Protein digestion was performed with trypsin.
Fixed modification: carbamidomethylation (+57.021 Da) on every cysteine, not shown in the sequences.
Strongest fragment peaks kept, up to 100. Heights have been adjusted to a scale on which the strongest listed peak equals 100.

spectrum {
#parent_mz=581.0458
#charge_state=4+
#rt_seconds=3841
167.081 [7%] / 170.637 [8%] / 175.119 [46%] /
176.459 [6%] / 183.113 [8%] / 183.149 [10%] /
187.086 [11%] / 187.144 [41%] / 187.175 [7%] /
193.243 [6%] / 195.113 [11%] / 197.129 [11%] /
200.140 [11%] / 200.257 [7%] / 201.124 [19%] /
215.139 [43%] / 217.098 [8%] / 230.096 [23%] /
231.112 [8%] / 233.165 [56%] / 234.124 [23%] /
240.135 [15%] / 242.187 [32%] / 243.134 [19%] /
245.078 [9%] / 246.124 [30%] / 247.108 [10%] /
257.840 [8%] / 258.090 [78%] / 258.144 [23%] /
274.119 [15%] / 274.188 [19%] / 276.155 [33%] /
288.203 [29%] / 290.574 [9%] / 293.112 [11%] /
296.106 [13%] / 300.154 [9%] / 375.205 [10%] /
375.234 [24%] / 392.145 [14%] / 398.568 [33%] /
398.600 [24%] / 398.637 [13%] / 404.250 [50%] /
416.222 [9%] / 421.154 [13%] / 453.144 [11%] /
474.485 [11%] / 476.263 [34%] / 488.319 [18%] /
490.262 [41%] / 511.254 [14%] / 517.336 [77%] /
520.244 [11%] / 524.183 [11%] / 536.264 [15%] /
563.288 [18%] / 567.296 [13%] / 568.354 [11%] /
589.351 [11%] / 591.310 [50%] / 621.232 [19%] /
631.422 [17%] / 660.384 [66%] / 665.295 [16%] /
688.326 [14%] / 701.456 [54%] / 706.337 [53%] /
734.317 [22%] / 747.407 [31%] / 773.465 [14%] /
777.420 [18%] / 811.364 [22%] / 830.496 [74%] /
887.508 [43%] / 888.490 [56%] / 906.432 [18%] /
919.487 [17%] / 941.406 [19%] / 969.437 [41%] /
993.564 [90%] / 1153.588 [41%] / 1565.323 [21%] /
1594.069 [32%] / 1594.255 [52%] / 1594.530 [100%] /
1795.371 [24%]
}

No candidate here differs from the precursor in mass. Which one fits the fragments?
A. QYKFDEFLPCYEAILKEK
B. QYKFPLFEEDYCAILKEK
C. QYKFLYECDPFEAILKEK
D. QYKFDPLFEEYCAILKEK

QYKFDEFLPCYEAILKEK, labeled A. Matched fragment ions of the b and y series: 10 for A, 6 for B, 6 for C and 6 for D.

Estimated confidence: confident, 99%
Peak labels:
- y2+, 276.155
- y3+, 404.250
- y4+, 517.336
- y6+, 701.456
- y7+, 830.496
- y8+, 993.564
- y9+, 1153.588
- b4+, 567.296
- b6+, 811.364
- b8++, 536.264
- y2-H2O+, 258.144
- b2-H2O+, 274.119
- b5-NH3+, 665.295
- b7-NH3+, 941.406
- internal-FDE, 392.145
- internal-PCY, 421.154
- internal-CYE, 453.144
- internal-KFDE, 520.244
- internal-CYEA, 524.183
- internal-PCYEA, 621.232
- internal-PCYEAI, 734.317